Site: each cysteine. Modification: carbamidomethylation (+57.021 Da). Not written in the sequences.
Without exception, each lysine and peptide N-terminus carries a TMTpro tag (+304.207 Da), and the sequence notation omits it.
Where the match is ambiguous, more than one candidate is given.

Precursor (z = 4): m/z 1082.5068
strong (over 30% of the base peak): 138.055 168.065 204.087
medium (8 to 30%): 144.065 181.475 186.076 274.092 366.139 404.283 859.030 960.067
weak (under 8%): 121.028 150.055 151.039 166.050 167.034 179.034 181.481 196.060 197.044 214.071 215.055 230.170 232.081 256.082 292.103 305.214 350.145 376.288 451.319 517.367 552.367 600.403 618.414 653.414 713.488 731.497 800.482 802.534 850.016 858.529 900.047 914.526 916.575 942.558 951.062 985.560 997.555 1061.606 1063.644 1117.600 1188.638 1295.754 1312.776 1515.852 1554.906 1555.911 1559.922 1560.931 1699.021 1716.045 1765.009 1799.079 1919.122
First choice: VLTLAN(+2610.93)FTTK
Conf.: 90%
Other candidates: none
Precursor mass error: +4.4 ppm
Intensity explained: 83%
Protein match: Thy-1 membrane glycoprotein (Thy1, P01831)
Protein positions: 89-98
Species: Mus musculus
Stretches of unproven order: none
Explained peaks: ox HexNAc fragment 138.055 | ox HexNAc fragment 144.065 | ox HexNAc-2H2O 168.065 | ox HexNAc-H2O 186.076 | ox HexNAc 204.087 | ox NeuAc-H2O 274.092 | ox NeuAc 292.103 | cleaved tag 305.214 | ox HexHexNAc 366.139 | a1 376.288 | b1 404.283 | y1 451.319 | b2 517.367 | y2 552.367 | b3-H2O 600.403 | b3 618.414 | y3 653.414 | b4-H2O 713.488 | b4 731.497 | y4 800.482 | b5 802.534 | Y0++ 858.529 | Y0++ iso1 859.030 | y5 914.526 | b6 916.575 | Y1++ 960.067 | y6 985.560 | Y2++ 1061.606 | b7 1063.644 | y9-NH3 1295.754 | y9 1312.776 | Y0 1716.045 | Y1 1919.122

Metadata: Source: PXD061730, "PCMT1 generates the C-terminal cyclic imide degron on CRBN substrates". Organisms in this study: Homo sapiens and Mus musculus. Sample conditions: run type: fraction series; material: hippocampus; tmt channels: wild type and Crbn knockout mice (4 each); fraction: 4. Protein digestion was performed with trypsin. Instrument: Orbitrap Eclipse, HCD.